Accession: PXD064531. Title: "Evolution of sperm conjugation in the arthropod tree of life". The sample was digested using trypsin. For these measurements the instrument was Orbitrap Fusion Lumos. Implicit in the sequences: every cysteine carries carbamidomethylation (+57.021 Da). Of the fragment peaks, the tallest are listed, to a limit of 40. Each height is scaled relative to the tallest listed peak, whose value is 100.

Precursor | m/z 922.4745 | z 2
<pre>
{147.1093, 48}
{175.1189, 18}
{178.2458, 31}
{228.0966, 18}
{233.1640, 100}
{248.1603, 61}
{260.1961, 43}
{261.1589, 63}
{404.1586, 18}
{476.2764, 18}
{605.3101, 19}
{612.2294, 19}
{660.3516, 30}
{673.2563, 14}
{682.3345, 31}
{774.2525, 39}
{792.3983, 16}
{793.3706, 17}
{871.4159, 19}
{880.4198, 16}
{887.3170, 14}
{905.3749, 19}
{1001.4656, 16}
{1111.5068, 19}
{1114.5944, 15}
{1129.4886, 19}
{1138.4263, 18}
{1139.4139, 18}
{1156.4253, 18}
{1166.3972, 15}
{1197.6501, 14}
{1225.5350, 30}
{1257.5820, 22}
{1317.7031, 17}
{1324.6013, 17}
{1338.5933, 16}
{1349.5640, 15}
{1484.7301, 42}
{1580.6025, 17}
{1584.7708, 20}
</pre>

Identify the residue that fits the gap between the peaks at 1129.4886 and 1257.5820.
A difference of 128.0934 is observed; it matches lysine (K), residue mass 128.0950.

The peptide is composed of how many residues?
Length: 16 residues.

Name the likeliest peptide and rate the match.
LFVGGLKEEHEETDLK
Match probability: 99%
Not ruled out: n/a

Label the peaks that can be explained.
260.1961 y2, 476.2764 y4, 605.3101 y5, 871.4159 y7, 1129.4886 y9, 1257.5820 y10, 1484.7301 y13, 792.3983 y14(2+), 261.1589 b2, 1584.7708 b14, 1111.5068 y9-18, 233.1640 a2

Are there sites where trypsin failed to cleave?
1 in total, after K7.